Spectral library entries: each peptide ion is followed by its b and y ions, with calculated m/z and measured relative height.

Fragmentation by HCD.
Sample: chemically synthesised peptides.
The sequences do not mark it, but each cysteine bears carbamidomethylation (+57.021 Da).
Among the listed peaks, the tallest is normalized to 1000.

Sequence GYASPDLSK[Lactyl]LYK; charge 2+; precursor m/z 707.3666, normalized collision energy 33
147.113(1000) = y1
221.092(585) = b2
292.129(434) = b3
310.176(143) = y2
518.290(166) = y8^2
823.492(203) = y6
938.519(150) = y7
1035.572(419) = y8
1122.604(206) = y9

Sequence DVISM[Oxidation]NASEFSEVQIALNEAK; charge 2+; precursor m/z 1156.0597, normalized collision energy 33
147.113(75) = y1
215.103(168) = b2
218.150(118) = y2
328.187(55) = b3
461.235(278) = y4
574.320(183) = y5
601.325(1000) = y11^2
645.357(434) = y6
747.334(114) = b7
758.441(154) = y7
886.499(135) = y8
985.568(133) = y9
1110.477(46) = b10
1114.610(139) = y10
1201.642(167) = y11
1348.711(135) = y12
1477.753(75) = y13
1564.785(194) = y14
1635.822(60) = y15
1749.865(54) = y16

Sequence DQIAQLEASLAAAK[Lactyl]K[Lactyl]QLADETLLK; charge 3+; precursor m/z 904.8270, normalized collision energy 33
147.113(279) = y1
187.144(85) = y3^2
244.093(1000) = b2
260.197(170) = y2
357.177(318) = b3
373.281(45) = y3
428.214(157) = b4
556.273(108) = b5
603.371(82) = y5
669.357(97) = b6
718.398(165) = y6
789.435(295) = y7
798.399(62) = b7
869.436(68) = b8
902.519(208) = y8
956.468(89) = b9
1030.578(197) = y9
1140.589(91) = b11
1230.694(282) = y10
1430.810(100) = y11
1501.847(117) = y12
1572.884(76) = y13
1643.921(61) = y14

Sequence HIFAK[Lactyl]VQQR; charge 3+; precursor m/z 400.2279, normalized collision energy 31
152.092(10) = y2^2
175.119(399) = y1
216.122(43) = y3^2
251.150(646) = b2
265.656(45) = y4^2
303.178(340) = y2
335.190(192) = b5^2
365.714(37) = y5^2
384.724(6) = b6^2
398.219(181) = b3
431.236(1000) = y3
469.256(231) = b4
530.305(634) = y4
531.309(177) = y8^2
669.372(263) = b5
730.421(22) = y5
768.440(24) = b6
801.458(6) = y6